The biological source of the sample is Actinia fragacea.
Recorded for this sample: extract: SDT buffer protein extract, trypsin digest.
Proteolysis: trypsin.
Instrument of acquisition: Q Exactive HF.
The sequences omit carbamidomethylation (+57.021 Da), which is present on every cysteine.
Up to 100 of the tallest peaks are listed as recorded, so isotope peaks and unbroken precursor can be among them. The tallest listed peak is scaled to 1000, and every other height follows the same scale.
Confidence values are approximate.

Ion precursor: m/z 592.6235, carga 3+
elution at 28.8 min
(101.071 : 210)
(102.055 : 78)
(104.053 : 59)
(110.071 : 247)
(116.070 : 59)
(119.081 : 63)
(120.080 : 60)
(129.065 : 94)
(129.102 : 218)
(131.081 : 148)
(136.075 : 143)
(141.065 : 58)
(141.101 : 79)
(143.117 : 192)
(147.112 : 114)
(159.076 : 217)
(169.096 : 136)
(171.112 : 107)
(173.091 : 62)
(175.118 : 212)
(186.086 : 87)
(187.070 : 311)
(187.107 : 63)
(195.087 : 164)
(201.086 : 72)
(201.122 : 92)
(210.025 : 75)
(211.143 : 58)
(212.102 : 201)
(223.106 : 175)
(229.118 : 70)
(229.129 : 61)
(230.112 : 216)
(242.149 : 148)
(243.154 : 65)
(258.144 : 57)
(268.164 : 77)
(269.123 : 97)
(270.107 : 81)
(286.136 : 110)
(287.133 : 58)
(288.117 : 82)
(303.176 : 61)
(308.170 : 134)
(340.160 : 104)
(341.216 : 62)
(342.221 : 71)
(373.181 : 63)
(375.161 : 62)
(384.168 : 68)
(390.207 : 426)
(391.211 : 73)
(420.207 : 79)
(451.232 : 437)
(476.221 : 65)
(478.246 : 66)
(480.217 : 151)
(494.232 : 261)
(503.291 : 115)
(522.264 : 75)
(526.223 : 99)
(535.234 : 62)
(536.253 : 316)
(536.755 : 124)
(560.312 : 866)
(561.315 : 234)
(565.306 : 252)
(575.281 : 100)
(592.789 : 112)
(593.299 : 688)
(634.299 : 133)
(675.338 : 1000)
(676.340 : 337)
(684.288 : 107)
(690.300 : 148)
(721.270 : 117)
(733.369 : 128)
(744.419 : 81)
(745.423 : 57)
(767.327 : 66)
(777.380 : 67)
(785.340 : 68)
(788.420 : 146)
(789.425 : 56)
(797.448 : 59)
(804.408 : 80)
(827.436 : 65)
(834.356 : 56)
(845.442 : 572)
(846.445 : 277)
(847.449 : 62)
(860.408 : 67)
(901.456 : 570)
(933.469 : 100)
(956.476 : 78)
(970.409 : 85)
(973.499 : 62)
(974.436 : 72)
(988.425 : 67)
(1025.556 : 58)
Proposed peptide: AGTQGEGTTQGLDGLSQR
Chance of being right: 0.99
Chemical formula: C70H118N24O30
Calculated monoisotopic mass: 1774.8446 Da
Precursor mass error: +2.3 ppm
Share of listed intensity explained: 44%
Protein match: Fructose-bisphosphate aldolase (LOC116288771, A0A6P8H7K2)
Measured neutral mass: 1774.849 Da
Specificity: one end was not made by the enzyme
Stretches of unproven order: A1-G2, Q4-T9
Peak identities:
175.118 → y1
303.176 → y2
390.207 → y3
503.291 → y4
560.312 → y5
675.338 → y6
788.420 → y7
845.442 → y8
973.499 → y9
129.065 → b2
230.112 → b3
988.425 → b11
373.181 → y3-NH3
827.436 → y8-H2O
956.476 → y9-NH3
478.246 → y9-H2O++
212.102 → b3-H2O
340.160 → b4-H2O
526.223 → b6-H2O
684.288 → b8-H2O
785.340 → b9-H2O
970.409 → b11-H2O
101.071 → a2
258.144 → internal GLS
269.123 → internal GTQ-H2O
270.107 → internal EGT-H2O
286.136 → internal GLD
287.133 → internal GTQ
288.117 → internal EGT
102.055 → imm E
391.211 → y3 isotope
561.315 → y5 isotope
676.340 → y6 isotope
789.425 → y7 isotope
846.445 → y8 isotope
847.449 → y8 2nd isotope